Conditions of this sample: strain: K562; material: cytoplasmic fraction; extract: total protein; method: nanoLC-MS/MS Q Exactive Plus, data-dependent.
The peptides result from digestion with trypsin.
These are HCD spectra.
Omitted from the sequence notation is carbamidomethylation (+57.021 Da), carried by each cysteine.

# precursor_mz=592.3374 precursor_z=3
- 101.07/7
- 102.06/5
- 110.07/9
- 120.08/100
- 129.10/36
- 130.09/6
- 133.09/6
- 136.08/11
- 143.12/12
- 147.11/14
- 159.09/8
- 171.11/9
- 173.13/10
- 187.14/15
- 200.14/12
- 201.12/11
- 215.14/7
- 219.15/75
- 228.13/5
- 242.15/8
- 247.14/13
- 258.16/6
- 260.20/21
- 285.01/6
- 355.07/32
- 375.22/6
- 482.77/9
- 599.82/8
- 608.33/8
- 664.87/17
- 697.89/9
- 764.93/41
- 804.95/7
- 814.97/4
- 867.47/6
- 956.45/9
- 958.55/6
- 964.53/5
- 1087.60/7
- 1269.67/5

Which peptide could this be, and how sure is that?
- FVSLLQEAKDGVLDLK (prob. 0.99)

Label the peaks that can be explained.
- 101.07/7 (immonium Q)
- 102.06/5 (immonium E)
- 110.07/9 (unknown)
- 120.08/100 (immonium F)
- 129.10/36 (y1-H2O)
- 130.09/6 (y1-NH3)
- 133.09/6 (unknown)
- 136.08/11 (unknown)
- 143.12/12 (unknown)
- 147.11/14 (y1)
- 159.09/8 (unknown)
- 171.11/9 (unknown)
- 173.13/10 (int. SL-CO)
- 187.14/15 (unknown)
- 200.14/12 (int. AK)
- 201.12/11 (int. SL)
- 215.14/7 (unknown)
- 219.15/75 (a2)
- 228.13/5 (unknown)
- 242.15/8 (int. LQ)
- 247.14/13 (b2)
- 258.16/6 (unknown)
- 260.20/21 (y2)
- 285.01/6 (unknown)
- 355.07/32 (unknown)
- 375.22/6 (y3)
- 482.77/9 (unknown)
- 599.82/8 (y11-NH3^2)
- 608.33/8 (y11^2)
- 664.87/17 (y12^2)
- 697.89/9 (unknown)
- 764.93/41 (y14^2)
- 804.95/7 (unknown)
- 814.97/4 (unknown)
- 867.47/6 (unknown)
- 956.45/9 (unknown)
- 958.55/6 (y9)
- 964.53/5 (unknown)
- 1087.60/7 (y10)
- 1269.67/5 (b12-H2O)

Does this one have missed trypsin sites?
1, on the C-terminal side of K9.

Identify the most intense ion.
The peak at m/z 120.08 is the ion immonium F, which here means the immonium ion of phenylalanine.

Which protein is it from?
Transcription factor E2F4 (E2F4, Q16254), residues 29 to 44 (other genes whose proteins hold it: 1).